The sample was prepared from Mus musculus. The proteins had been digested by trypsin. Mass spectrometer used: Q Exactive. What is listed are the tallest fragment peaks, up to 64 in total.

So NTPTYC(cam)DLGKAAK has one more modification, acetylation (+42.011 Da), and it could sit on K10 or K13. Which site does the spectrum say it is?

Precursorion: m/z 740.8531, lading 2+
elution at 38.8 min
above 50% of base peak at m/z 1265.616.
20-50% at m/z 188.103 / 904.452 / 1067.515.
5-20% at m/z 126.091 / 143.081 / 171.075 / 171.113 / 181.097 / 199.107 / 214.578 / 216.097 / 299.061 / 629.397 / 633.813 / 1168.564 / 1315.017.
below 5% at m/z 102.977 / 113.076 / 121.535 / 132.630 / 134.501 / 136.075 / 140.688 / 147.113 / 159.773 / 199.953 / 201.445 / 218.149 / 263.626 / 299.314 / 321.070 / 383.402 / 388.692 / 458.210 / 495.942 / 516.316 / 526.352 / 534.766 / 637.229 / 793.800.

Compatible with y1 at 147.113 and y2 at 218.149: K10. Not compatible: K13. So it is K10: NTPTYC(cam)DLGK(ac)AAK.

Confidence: almost certain, 98%
Matched peaks: 126.09 = imm. K(ac)-NH3 | 136.08 = imm. Y | 143.08 = int. AA | 147.11 = y1 | 171.11 = int. LG | 181.10 = int. TP-H2O | 188.10 = a2 | 199.11 = int. TP | 216.10 = b2 | 218.15 = y2 | 516.32 = y5 | 629.40 = y6 | 637.23 = int. PTYC(cam)D | 904.45 = y8 | 1067.52 = y9 | 1168.56 = y10 | 1265.62 = y11